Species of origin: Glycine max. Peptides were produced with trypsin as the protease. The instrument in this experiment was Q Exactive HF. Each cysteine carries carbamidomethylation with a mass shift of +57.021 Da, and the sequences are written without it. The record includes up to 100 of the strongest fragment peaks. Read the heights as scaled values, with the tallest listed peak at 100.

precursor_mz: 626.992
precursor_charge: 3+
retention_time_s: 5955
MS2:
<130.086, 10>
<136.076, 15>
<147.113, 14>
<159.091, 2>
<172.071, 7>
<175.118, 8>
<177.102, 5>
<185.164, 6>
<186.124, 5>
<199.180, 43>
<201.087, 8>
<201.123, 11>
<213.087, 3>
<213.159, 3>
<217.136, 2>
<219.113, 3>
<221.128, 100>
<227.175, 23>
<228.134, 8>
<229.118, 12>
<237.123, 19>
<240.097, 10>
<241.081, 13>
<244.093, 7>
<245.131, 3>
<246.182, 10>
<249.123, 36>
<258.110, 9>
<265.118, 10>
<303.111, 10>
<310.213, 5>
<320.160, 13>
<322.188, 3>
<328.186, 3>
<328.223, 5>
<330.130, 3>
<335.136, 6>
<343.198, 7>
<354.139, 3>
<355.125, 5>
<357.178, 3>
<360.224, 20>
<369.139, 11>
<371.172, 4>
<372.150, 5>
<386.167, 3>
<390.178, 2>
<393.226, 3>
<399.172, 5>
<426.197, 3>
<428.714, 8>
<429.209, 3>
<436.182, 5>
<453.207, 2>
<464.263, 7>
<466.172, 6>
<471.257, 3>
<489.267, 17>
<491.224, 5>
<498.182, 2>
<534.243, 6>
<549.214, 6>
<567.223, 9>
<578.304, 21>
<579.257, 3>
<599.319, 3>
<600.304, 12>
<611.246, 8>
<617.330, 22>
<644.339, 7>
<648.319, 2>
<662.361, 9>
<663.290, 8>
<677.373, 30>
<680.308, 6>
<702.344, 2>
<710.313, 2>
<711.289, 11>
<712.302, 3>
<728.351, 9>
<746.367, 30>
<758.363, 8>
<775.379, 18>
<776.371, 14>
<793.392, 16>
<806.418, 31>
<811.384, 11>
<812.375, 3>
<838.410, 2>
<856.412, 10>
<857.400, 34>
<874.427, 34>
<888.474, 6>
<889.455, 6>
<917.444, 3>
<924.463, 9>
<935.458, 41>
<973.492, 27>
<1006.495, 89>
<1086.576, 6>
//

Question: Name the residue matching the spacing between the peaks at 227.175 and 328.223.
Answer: Taking the difference yields 101.048, in agreement with threonine (T), residue mass 101.048.

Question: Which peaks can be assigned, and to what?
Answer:
- y1-17, 130.086
- immonium Y, 136.076
- y1, 147.113
- a2, 199.180
- b2, 227.175
- y2, 246.182
- int(GNM), 303.111
- b3-18, 310.213
- b3, 328.223
- int(YGN), 335.136
- y3-17, 343.198
- int(QEN-18), 354.139
- int(VQE), 357.178
- y3, 360.224
- int(QEN), 372.150
- int(QEQ), 386.167
- y7-18^2+, 428.714
- int(TYGN), 436.182
- int(YGNM), 466.172
- y4-18, 471.257
- y4, 489.267
- y5-18, 599.319
- y5-17, 600.304
- y5, 617.330
- b6-18, 644.339
- y6-18, 728.351
- y6, 746.367
- b7-18, 775.379
- y13^2+, 776.371
- b7, 793.392
- y7-18, 856.412
- y7-17, 857.400
- y7, 874.427
- b8-17, 889.455
- y8, 973.492
- y9, 1086.576

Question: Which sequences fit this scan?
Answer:
* LLTYGNMLVQEQENVK | 99%